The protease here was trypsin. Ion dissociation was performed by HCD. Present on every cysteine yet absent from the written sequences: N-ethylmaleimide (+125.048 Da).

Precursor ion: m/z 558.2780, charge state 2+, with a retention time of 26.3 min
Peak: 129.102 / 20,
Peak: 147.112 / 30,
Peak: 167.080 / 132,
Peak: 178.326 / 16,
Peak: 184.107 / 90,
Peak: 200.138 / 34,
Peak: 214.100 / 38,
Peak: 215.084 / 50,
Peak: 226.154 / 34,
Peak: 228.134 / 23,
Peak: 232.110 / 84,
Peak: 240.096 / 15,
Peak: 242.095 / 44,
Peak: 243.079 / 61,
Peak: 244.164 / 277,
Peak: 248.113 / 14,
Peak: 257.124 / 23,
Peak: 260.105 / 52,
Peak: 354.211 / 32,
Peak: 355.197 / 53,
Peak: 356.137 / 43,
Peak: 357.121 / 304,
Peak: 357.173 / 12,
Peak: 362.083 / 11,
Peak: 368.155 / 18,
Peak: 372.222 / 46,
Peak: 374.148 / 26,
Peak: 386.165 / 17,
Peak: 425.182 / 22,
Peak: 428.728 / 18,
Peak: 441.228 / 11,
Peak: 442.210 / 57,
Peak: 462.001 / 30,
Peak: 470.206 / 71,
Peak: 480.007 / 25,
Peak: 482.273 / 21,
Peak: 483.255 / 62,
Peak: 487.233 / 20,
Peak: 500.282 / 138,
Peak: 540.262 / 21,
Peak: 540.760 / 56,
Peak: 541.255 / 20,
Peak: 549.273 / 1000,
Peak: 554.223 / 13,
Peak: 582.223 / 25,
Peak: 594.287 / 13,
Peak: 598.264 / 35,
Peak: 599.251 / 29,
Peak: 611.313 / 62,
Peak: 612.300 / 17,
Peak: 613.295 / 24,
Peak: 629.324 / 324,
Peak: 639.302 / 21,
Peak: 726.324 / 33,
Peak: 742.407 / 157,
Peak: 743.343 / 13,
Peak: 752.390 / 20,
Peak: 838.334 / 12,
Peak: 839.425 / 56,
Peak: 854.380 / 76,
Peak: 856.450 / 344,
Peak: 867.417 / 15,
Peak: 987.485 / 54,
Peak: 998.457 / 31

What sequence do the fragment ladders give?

Precursor record: m/z 558.2780 | charge 2+ | neutral mass 1114.541 Da.

From a start of water plus a proton (19.018), the y ions read from the C-terminal end:
y1 147.112: +128.094 = K
y2 244.164: +97.052 = P
y3 372.222: +128.058 = Q
y4 500.282: +128.060 = Q
y5 629.324: +129.042 = E
y6 742.407: +113.083 = L/I
y7 856.450: +114.043 = N
y8 987.485: +131.035 = M
Taking the last y ion from MH+ leaves 128.06 = Q

Start at 1.007 (a proton) and follow the b series from the N-terminus:
b2 260.105: +259.098 = possibly M + Q (order not shown)
b3 374.148: +114.043 = N
b4 487.233: +113.085 = L/I

matched_peptide = QMNLEQQPK; calculated_mass = 1114.544 Da. The masses do not tell L from I, so that choice is not read from the ladders.

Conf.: 99%
Ions assigned: 147.112 -> y1, 244.164 -> y2, 372.222 -> y3, 500.282 -> y4, 629.324 -> y5, 742.407 -> y6, 856.450 -> y7, 428.728 -> y7²⁺, 987.485 -> y8, 260.105 -> b2, 374.148 -> b3, 487.233 -> b4, 129.102 -> y1-H2O, 226.154 -> y2-H2O, 354.211 -> y3-H2O, 355.197 -> y3-NH3, 482.273 -> y4-H2O, 483.255 -> y4-NH3, 611.313 -> y5-H2O, 612.300 -> y5-NH3, 839.425 -> y7-NH3, 242.095 -> b2-H2O, 243.079 -> b2-NH3, 356.137 -> b3-H2O, 357.121 -> b3-NH3, 470.206 -> b4-NH3, 598.264 -> b5-H2O, 599.251 -> b5-NH3, 726.324 -> b6-H2O, 854.380 -> b7-H2O, 232.110 -> a2, 549.273 -> parent-H2O²⁺, 200.138 -> internal-NL-CO, 228.134 -> internal-NL, 257.124 -> internal-QQ, 357.173 -> internal-NLE, 368.155 -> internal-EQQ-H2O, 386.165 -> internal-EQQ